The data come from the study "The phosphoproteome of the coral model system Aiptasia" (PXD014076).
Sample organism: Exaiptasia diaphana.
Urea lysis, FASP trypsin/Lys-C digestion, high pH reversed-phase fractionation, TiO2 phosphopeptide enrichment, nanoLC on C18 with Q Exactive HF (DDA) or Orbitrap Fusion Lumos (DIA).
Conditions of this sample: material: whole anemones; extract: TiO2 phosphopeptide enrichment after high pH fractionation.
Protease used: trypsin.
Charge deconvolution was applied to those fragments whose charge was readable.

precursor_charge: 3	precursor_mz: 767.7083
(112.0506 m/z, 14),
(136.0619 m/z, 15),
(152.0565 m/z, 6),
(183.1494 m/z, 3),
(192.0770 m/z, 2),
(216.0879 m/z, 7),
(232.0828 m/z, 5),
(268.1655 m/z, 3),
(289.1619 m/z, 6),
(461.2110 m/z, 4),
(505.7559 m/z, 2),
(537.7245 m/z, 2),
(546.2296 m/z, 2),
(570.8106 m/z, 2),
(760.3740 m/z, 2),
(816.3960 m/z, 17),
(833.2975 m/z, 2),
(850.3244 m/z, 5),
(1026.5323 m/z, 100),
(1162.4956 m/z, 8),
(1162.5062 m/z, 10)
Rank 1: FDTDNQEIQALPLGAQVGDNR (90%)
Bonds covered: 6 of 20
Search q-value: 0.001
Observed mass: 2300.103 Da
Residues the ladder does not order: F1-E7, I8-A10, P12-L13, G14-V17, G18-D19, N20-R21
Explained peaks:
(112.0506 m/z, 14) <n/a>,
(136.0619 m/z, 15) <n/a>,
(152.0565 m/z, 6) <n/a>,
(183.1494 m/z, 3) <n/a>,
(192.0770 m/z, 2) <n/a>,
(216.0879 m/z, 7) <n/a>,
(232.0828 m/z, 5) <n/a>,
(268.1655 m/z, 3) <int(PLG)>,
(289.1619 m/z, 6) <y2>,
(461.2110 m/z, 4) <y4>,
(505.7559 m/z, 2) <n/a>,
(537.7245 m/z, 2) <n/a>,
(546.2296 m/z, 2) <n/a>,
(570.8106 m/z, 2) <n/a>,
(760.3740 m/z, 2) <n/a>,
(816.3960 m/z, 17) <y8>,
(833.2975 m/z, 2) <b7-17>,
(850.3244 m/z, 5) <b7>,
(1026.5323 m/z, 100) <y10>,
(1162.4956 m/z, 8) <n/a>,
(1162.5062 m/z, 10) <b10>